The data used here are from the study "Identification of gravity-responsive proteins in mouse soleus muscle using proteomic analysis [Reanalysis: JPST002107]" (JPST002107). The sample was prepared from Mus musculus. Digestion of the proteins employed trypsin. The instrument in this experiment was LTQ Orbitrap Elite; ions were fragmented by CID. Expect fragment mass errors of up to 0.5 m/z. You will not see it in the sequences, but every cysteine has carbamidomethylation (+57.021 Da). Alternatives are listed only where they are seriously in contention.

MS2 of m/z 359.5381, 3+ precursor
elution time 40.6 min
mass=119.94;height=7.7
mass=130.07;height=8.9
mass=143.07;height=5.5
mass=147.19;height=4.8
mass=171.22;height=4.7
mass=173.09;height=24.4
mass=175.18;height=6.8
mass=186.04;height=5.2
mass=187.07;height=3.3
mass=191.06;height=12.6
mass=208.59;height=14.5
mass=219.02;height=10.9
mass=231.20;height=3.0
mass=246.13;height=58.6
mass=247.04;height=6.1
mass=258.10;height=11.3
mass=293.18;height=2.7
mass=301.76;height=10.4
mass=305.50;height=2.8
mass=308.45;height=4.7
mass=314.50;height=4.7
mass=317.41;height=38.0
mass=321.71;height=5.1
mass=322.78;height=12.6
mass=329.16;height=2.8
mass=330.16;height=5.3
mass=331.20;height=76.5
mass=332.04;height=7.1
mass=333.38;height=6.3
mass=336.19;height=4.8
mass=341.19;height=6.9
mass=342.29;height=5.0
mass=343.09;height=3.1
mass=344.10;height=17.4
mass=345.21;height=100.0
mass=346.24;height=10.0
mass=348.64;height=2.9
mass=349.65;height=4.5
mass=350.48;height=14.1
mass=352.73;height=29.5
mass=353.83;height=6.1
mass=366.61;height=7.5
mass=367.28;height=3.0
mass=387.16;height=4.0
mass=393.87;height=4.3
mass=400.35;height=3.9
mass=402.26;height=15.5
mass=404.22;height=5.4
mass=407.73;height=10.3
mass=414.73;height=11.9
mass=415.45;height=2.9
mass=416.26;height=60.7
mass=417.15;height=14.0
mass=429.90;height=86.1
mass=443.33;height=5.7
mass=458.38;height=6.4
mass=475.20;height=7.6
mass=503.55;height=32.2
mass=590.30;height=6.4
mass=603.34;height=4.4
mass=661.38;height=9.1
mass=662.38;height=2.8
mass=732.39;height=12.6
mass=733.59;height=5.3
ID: RMKSGTAAVR (confidence 0.99)
PTMs: none
Elemental formula: C43H81N17O13S
Calculated mass: 1075.5920 Da
Precursor mass error: +0.4 ppm
Bonds covered: 3 of 9
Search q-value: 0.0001
Organism: Mus musculus
Assigned peaks: y3²⁺ at 173.09; y1 at 175.18; b3²⁺ or y4²⁺ at 208.59; b9³⁺ or y9-H2O³⁺ at 301.76; y7²⁺ or b6²⁺ at 331.20; y3 at 345.21; b8²⁺ at 402.26; y4 or b3 at 416.26; y7 or b6 at 661.38; b7 at 732.39